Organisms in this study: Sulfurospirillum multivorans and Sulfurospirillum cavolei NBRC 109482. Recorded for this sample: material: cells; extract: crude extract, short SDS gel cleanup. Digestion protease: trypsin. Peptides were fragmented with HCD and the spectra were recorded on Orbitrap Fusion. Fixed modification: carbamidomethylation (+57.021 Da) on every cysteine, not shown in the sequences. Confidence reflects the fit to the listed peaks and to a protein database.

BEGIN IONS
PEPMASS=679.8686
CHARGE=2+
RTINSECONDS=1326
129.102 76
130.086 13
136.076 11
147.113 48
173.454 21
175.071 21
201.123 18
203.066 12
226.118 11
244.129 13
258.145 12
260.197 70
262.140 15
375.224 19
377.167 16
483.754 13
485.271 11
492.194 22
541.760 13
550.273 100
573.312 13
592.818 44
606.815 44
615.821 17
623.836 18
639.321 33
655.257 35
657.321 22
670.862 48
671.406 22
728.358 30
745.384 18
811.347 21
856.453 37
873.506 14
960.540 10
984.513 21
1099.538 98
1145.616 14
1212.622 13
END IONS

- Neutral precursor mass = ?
  1357.723 Da, i.e. (m/z − 1.00728) × 2.

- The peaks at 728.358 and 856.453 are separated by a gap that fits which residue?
  Gap 128.095: lysine (K), residue mass 128.095.

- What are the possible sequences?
  1. RLEEEAKQDIK (confidence 99%)

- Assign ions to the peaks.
  m/z 147.11: y1 +K
m/z 260.20: y2 +I
m/z 375.22: y3 +D
m/z 657.32: b5
m/z 728.36: b6 +A
m/z 856.45: b7 +K
m/z 984.51: b8 +Q
m/z 1099.54: b9 +D
m/z 550.27: b9(2+)
m/z 1212.62: b10 +I
m/z 606.82: b10(2+)
m/z 129.10: y1-H2O
m/z 130.09: y1-NH3
m/z 485.27: y4-H2O
m/z 592.82: y10-H2O(2+)
m/z 483.75: b8-H2O(2+)
m/z 541.76: b9-NH3(2+)
m/z 670.86: prec-H2O(2+)